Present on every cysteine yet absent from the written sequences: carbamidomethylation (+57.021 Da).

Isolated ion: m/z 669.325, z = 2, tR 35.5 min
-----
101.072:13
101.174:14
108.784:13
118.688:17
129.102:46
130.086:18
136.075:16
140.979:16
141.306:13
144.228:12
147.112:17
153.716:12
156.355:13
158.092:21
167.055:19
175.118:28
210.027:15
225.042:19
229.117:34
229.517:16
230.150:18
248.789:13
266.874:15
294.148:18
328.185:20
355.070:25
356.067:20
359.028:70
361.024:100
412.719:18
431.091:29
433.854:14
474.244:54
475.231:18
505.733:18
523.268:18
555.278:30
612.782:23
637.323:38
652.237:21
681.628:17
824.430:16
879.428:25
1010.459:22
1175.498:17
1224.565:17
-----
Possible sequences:
* IDVMNKDEVM(+15.99)K - high
Mods: oxidation on M10
Share of listed intensity explained: 34%
Bonds covered: 6 of 10
Measured neutral mass: 1336.635 Da
Stretches of unproven order: N5-V9
Peak annotations: y1 (147.112); y2 (294.148); y7 (879.428); y8 (1010.459); y8^2 (505.733); y9^2 (555.278); y10 (1224.565); y10^2 (612.782); b2 (229.117); b3 (328.185); y1-H2O (129.102); y1-NH3 (130.086); y2-CH4SO (230.150); y9-CH4SO^2 (523.268); prec-CH4SO^2 (637.323)

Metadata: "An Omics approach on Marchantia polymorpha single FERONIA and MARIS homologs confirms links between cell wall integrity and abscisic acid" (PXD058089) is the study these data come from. Species: Marchantia polymorpha. Proteolytic enzyme: trypsin. Instrument and fragmentation method: Q Exactive Plus, HCD.